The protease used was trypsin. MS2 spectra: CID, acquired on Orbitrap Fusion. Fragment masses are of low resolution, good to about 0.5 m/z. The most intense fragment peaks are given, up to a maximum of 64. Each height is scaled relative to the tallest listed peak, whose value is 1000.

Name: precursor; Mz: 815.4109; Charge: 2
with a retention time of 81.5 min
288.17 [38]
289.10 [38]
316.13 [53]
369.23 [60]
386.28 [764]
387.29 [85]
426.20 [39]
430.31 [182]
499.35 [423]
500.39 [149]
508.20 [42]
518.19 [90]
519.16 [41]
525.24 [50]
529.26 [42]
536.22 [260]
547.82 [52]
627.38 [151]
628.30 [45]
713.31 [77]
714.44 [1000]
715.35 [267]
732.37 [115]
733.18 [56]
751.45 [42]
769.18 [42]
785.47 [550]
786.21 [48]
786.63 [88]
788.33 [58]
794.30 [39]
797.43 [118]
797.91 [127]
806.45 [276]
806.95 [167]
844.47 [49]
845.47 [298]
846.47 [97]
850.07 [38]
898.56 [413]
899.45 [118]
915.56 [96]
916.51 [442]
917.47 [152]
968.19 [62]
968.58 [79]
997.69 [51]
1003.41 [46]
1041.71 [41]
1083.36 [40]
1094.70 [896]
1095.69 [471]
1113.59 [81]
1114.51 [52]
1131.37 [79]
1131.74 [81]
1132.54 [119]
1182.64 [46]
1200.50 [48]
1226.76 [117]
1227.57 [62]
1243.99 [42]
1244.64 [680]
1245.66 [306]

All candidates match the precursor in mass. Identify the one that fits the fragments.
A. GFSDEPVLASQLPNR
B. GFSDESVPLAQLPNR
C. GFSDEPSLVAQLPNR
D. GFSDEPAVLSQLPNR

(A)
b and y ions that find a matching peak: 19 for A, 12 for B, 14 for C and 15 for D.

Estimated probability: 0.99
Peak identities: 714.44 [y6], 1094.70 [y10], 386.28 [y3], 1244.64 [b12], 785.47 [y7], 1095.69 [y10 13C], 916.51 [b9], 499.35 [y4], 898.56 [y8], 1245.66 [b12 13C], 845.47 [b8], 806.45 [precursor-H2O++], 715.35 [y6 13C], 536.22 [b5], 917.47 [b9 13C], 627.38 [y5], 500.39 [y4 13C], 899.45 [y8 13C], 732.37 [b7], 846.47 [b8 13C], 518.19 [b5-H2O], 387.29 [y3 13C], 1113.59 [b11-H2O], 369.23 [y3-NH3], 733.18 [b7 13C], 547.82 [y10++], 997.69 [y9], 1003.41 [b10], 628.30 [y5 13C], 508.20 [a5], 519.16 [b5-H2O 13C], 289.10 [y2]